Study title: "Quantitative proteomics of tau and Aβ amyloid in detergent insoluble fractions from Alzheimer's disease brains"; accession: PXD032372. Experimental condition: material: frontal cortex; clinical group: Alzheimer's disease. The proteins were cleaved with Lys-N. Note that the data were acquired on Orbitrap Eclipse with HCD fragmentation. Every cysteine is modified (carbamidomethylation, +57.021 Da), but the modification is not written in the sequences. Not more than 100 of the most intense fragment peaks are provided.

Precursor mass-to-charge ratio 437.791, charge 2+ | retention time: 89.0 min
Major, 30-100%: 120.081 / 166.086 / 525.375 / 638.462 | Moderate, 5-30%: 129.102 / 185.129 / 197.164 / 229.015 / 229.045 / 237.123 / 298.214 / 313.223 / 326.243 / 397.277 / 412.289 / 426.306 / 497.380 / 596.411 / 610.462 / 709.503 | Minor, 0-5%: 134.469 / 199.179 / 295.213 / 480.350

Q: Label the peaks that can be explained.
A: 120.08 = F immonium, 166.09 = y1, 185.13 = internal-AL, 237.12 = y2, 295.21 = b3-H2O, 298.21 = internal-LIA, 313.22 = b3, 326.24 = internal-LVL, 397.28 = internal-ALVL, 412.29 = b4, 497.38 = a5, 525.38 = b5, 610.46 = a6, 638.46 = b6, 709.50 = b7

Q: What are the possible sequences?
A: KALVLIAF [99%]

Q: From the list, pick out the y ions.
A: y1 and y2.